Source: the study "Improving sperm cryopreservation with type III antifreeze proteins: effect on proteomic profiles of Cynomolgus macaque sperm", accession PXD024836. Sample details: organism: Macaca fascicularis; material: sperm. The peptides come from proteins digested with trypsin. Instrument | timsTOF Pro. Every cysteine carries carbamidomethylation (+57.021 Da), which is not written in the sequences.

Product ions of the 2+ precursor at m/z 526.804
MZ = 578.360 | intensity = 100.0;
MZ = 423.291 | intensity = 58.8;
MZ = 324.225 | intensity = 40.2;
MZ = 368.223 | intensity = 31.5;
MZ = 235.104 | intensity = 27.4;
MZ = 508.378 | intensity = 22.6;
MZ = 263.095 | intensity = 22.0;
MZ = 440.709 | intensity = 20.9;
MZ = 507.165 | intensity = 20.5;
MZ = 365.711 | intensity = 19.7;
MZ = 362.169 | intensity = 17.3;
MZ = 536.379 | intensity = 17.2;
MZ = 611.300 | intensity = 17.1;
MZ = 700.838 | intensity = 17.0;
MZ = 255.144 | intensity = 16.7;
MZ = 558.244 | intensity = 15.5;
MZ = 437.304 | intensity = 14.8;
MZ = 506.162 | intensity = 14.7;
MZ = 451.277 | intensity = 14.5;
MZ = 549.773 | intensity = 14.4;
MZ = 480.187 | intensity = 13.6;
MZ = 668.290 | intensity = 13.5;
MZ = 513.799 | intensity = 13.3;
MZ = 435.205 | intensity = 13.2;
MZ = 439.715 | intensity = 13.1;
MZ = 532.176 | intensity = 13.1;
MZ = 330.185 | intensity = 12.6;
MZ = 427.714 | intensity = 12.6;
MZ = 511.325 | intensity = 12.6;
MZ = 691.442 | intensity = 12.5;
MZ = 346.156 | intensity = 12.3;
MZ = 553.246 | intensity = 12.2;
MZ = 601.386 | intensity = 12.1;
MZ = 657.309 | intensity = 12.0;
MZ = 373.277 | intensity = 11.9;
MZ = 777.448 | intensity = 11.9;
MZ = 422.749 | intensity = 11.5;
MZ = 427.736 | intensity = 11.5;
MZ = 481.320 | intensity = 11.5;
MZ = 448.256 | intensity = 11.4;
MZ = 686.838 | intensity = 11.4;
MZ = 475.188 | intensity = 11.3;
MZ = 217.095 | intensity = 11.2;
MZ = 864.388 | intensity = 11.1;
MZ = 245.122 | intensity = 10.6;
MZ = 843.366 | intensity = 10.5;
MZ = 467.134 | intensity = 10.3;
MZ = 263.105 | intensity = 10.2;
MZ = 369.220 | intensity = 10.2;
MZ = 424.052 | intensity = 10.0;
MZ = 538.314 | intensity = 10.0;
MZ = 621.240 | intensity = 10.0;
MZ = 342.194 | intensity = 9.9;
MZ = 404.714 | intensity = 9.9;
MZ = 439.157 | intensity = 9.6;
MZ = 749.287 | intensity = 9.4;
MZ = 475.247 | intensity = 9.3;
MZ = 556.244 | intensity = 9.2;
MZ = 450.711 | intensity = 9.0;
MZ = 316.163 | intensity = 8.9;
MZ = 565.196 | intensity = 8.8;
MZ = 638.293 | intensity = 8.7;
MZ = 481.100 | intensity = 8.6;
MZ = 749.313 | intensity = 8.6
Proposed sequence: FDVIPILVH (confident)
Mods: none; Calculated monoisotopic mass: 1051.6066 Da; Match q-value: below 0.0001; Order not fixed by the main ion series: F1-D2, V8-H9
Assignments: y2 at 255.144 | y3 at 368.223 | y4 at 481.320 | y5 at 578.360 | y6 at 691.442 | b2 at 263.105 | b3 at 362.169 | b4 at 475.247 | a2 at 235.104 | int. IPI at 324.225 | int. VIPI at 423.291